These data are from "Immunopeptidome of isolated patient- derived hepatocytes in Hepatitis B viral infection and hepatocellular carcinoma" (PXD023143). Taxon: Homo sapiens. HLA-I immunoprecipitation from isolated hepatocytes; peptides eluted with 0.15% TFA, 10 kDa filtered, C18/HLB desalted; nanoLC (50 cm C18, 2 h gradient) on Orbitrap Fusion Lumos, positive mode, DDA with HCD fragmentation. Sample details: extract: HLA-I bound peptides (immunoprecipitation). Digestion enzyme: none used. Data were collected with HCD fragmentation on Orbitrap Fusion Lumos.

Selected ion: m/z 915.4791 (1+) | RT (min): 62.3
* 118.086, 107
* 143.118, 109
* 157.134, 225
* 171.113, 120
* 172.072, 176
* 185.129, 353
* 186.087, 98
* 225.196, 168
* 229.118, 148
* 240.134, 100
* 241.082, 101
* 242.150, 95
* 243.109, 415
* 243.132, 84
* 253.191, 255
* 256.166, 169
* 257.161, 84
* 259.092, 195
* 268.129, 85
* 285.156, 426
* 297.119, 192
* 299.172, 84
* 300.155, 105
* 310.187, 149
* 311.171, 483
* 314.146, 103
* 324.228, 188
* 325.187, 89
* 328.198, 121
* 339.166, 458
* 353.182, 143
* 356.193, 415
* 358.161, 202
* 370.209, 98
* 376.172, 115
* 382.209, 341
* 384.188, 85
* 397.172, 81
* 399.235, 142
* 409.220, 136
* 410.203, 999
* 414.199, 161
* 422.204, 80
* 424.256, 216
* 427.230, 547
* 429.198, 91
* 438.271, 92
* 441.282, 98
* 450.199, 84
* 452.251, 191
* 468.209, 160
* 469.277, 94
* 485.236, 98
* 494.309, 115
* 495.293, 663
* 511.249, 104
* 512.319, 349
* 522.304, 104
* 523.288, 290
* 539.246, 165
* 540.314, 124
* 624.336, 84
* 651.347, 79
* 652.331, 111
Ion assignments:
- y(1), 118.09
- y(3), 376.17
- b(2), 185.13
- b(3), 256.17
- b(4), 370.21
- b(5), 427.23
- b(6), 540.31
- y(2)-H2O, 229.12
- y(3)-H2O, 358.16
- b(4)-NH3, 353.18
- b(5)-H2O, 409.22
- b(5)-NH3, 410.20
- b(6)-H2O, 522.30
- b(6)-NH3, 523.29
- b(7)-H2O, 651.35
- b(7)-NH3, 652.33
- a(2), 157.13
- a(5), 399.24
- a(6), 512.32
- internal ANG, 243.11
- internal NGI, 285.16
- internal LAN, 299.17
- internal GIE, 300.16
- internal LANG, 356.19
- internal NGIE, 414.20
- internal GIEE, 429.20
Peptide call: ALANGIEEV (0.95)
Mods: none | Calculated monoisotopic mass: 914.4709 Da | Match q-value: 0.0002 | Source protein: Apolipoprotein L3 (APOL3, O95236) | Protein's organism: Homo sapiens | Precursor neutral mass: 914.472 Da | Order taken from the database: A1-L2